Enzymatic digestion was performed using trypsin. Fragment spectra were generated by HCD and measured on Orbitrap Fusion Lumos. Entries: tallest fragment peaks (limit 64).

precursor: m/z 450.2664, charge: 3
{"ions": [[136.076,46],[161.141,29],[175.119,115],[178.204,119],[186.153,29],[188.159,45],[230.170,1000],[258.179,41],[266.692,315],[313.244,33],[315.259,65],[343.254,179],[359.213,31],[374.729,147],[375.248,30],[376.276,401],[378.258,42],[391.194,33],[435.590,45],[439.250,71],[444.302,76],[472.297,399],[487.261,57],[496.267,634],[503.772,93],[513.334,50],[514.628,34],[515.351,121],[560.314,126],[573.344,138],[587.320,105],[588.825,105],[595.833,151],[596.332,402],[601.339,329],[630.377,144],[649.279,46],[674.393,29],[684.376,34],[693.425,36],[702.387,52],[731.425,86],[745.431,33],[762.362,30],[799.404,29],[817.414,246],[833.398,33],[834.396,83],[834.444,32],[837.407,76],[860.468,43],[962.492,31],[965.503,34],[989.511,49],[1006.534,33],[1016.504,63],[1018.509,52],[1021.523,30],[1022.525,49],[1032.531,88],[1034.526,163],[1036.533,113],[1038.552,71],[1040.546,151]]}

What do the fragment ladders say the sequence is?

The precursor's neutral mass is 1347.777 Da, given m/z 450.2664 and charge 3+.

b ions, from the N-terminus, starting at a proton (1.007):
b1 343.254: +342.247 = L/I with the terminal +229.16
b2 472.297: +129.043 = E
b3 601.339: +129.042 = E
b4 702.387: +101.048 = T
b5 817.414: +115.027 = D
What remains between the final b ion and the whole peptide (MH+, less water)? 513.36 = possibly K(+229.16) + R

These steps get as far as (+229.16)-LEETD<gap 513.36>, leaving the gaps open. Each L may be isoleucine.

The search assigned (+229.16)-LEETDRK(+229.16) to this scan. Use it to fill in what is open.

RK(+229.16) weighs 513.359, for the gap of 513.36.
Its calculated mass is 1347.776 Da, and the precursor gives 1347.777.

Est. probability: 0.99
Ions assigned: tag ion at 230.170, y1 at 376.276, b2 at 472.297, b3 at 601.339, y2 2+ at 266.692, b5 at 817.414, b1 at 343.254, y4 2+ at 374.729, y3-NH3 at 630.377, a3 at 573.344, y2-NH3 at 515.351, y6 2+ at 503.772, y4-NH3 at 731.425, a2 at 444.302, y5 2+ at 439.250, a1 at 315.259, b6 2+ at 487.261, b4 at 702.387, y6-NH3 at 989.511, y5-NH3 at 860.468, y2-NH3 2+ at 258.179, b4-H2O at 684.376, y6 at 1006.534, b5-H2O at 799.404, a4 at 674.393